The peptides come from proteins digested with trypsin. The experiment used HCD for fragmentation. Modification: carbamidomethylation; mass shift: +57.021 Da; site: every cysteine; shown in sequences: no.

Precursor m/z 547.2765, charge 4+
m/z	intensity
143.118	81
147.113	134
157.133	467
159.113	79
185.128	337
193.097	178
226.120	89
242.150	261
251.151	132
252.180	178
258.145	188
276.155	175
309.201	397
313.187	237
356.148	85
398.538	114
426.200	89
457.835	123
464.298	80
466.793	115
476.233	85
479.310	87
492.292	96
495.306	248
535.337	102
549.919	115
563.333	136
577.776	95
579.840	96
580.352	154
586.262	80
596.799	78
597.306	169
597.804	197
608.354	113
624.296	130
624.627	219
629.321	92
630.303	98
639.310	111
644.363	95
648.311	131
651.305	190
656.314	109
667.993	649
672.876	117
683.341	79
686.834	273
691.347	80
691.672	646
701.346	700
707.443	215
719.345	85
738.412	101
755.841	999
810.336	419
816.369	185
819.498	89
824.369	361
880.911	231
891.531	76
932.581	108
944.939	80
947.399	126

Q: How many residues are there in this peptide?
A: The peptide has 19 residues.

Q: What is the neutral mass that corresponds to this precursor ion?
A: 2185.077 Da, calculated as (m/z − 1.00728) × 4.

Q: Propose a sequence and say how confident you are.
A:
1. LALQLHPDRNPDDPQAQ[Deamidated]EK: 85%
2. LALQLHPDRNPDDPQ[Deamidated]AQEK: 10%
These differ only in where the modification sits.

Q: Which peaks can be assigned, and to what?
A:
  755.841 y(13)++
  701.346 y(6)
  667.993 y(17)+++
  691.672 y(18)+++
  157.133 a(2)
  824.369 y(14)++
  185.128 b(2)
  242.150 int(LQ)
  313.187 int(ALQ)
  880.911 y(15)++
  258.145 y(2)-H2O
  816.369 y(7)
  276.155 y(2)
  147.113 y(1)
  251.151 int(LH)
  549.919 y(14)+++
  630.303 y(16)+++
  492.292 int(LQLH)
  426.200 int(PQAQ[Deamidated])
  226.120 int(PQ)
  476.233 y(4)
  944.939 y(16)++
  683.341 y(6)-H2O

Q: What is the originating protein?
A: DnaJ homolog subfamily B member 11 (DNAJB11, Q9UBS4), residues 48 to 66.

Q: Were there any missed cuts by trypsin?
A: 1: after R9.